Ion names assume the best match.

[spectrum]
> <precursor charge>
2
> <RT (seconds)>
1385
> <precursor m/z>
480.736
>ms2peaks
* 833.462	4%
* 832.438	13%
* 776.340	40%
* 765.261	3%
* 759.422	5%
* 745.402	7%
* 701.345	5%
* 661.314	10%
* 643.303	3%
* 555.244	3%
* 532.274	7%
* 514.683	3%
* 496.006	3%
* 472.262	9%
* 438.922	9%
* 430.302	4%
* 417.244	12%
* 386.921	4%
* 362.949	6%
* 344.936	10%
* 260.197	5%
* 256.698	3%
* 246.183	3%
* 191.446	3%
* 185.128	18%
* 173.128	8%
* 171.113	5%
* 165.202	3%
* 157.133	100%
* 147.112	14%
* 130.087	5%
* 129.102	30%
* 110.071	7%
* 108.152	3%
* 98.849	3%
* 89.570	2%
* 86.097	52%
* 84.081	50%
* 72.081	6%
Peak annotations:
| m/z | ion |
|---|---|
| 147.112 | y1 +K |
| 246.183 | y2 +V |
| 417.244 | y4 +GN |
| 532.274 | y5 +D |
| 661.314 | y6 +E |
| 776.340 | y7 +D |
| 185.128 | b2 +AI |
| 129.102 | y1-H2O |
| 130.087 | y1-NH3 |
| 643.303 | y6-H2O |
| 157.133 | a2 |
| 72.081 | imm. V |
| 84.081 | imm. K-NH3 |
| 86.097 | imm. L/I |
Sequences that fit:
1. AIDEDGNVK (confident)
Matched intensity: 73%; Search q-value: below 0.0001; From protein: Aconitate hydratase (BATR1942_07030, A0ABM5LX00); Location: 866-874; Taxon: Bacillus atrophaeus; Order not shown by the fragments: A1-I2, G6-N7

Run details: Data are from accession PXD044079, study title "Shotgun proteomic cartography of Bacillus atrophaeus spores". Source species: Bacillus atrophaeus ATCC 9372. Sample conditions: strain: ATCC 9372; material: spores; extract: SDS-PAGE single band, trypsin digest. Protein cleavage by trypsin. Instrument for these spectra: Q Exactive HF.